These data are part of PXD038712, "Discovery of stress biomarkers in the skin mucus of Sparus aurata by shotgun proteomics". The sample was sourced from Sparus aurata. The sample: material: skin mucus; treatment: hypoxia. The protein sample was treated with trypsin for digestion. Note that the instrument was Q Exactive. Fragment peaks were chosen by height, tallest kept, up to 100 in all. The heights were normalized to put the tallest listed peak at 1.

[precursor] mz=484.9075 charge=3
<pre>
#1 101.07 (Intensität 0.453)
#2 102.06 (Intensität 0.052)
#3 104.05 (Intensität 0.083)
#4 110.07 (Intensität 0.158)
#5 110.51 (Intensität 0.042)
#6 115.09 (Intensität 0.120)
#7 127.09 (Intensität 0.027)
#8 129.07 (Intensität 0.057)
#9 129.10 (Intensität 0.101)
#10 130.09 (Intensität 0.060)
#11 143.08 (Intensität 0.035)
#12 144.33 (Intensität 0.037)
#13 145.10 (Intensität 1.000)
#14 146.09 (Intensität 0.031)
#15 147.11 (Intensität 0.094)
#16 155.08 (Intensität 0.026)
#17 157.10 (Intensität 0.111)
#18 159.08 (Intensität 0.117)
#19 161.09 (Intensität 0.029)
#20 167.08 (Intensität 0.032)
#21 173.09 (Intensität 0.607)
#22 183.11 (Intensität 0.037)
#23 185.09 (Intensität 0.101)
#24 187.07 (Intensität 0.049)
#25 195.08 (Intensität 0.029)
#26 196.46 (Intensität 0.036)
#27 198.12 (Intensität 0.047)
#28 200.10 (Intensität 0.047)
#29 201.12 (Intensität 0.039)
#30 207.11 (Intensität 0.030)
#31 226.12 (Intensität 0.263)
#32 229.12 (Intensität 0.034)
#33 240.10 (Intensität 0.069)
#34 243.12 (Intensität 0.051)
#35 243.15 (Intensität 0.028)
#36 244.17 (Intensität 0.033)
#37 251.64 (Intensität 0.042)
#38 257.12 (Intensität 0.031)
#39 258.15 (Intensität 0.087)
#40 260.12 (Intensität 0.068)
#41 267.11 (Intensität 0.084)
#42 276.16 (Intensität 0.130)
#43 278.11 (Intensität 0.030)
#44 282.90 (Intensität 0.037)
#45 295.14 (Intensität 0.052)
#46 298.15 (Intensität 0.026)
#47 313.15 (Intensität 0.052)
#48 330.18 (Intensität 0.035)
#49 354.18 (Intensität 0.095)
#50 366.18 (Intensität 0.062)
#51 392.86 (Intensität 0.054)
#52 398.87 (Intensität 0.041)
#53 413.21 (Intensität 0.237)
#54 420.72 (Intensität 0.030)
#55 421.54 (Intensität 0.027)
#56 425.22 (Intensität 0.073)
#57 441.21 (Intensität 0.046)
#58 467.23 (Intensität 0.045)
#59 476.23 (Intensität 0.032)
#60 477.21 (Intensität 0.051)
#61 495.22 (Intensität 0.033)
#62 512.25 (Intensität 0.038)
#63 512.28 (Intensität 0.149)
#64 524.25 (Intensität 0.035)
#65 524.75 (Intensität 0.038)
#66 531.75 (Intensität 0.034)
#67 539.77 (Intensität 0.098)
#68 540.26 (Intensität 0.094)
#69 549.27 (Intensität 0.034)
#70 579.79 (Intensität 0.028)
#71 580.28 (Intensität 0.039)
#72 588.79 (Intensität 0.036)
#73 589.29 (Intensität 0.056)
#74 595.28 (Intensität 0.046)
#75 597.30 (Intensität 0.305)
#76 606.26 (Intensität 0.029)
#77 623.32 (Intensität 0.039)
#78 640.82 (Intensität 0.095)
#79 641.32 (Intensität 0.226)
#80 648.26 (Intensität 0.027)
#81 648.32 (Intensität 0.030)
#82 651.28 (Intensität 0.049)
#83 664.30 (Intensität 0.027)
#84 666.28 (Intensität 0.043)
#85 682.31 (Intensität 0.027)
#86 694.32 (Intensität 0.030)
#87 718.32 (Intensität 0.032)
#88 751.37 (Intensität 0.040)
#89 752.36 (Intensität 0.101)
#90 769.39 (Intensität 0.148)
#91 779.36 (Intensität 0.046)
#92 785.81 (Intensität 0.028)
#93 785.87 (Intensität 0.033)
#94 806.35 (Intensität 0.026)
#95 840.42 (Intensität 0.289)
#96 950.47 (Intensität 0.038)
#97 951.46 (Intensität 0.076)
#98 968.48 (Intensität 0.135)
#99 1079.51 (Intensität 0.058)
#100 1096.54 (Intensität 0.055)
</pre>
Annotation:
147.11	y1
276.16	y2
413.21	y3
207.11	y3^2+
512.28	y4
641.32	y5
769.39	y6
840.42	y7
420.72	y7^2+
968.48	y8
1096.54	y9
597.30	y10^2+
640.82	y11^2+
173.09	b2
260.12	b3
589.29	b11^2+
129.10	y1-H2O
130.09	y1-NH3
258.15	y2-H2O
623.32	y5-H2O
751.37	y6-H2O
752.36	y6-NH3
950.47	y8-H2O
951.46	y8-NH3
476.23	y8-NH3^2+
1079.51	y9-NH3
539.77	y9-H2O^2+
540.26	y9-NH3^2+
588.79	y10-NH3^2+
155.08	b2-H2O
467.23	b5-H2O
595.28	b6-H2O
580.28	b11-H2O^2+
145.10	a2
157.10	internal SP-CO
159.08	internal AS
167.08	internal SP-H2O
185.09	internal SP
198.12	internal PQ-CO
200.10	internal QA
226.12	internal PQ
257.12	internal QQ
267.11	internal HE
295.14	internal SPQ-H2O
313.15	internal SPQ
354.18	internal PQQ
366.18	internal EVH
425.22	internal PQQA
441.21	internal SPQQ
495.22	internal EVHE
682.31	internal PQQAQE
101.07	Imm-Q
102.06	Imm-E
110.07	Imm-H
Best match: TASPQQAQEVHEK
Confidence: 99%
Mods: none
Elemental formula: C60H97N19O23
Protein: Triosephosphate isomerase (TPI1, A0A671Y7U2)
Protein positions: 165-177
Species: Sparus aurata
Precursor neutral mass: 1451.701 Da
Residues the ladder does not order: T1-A2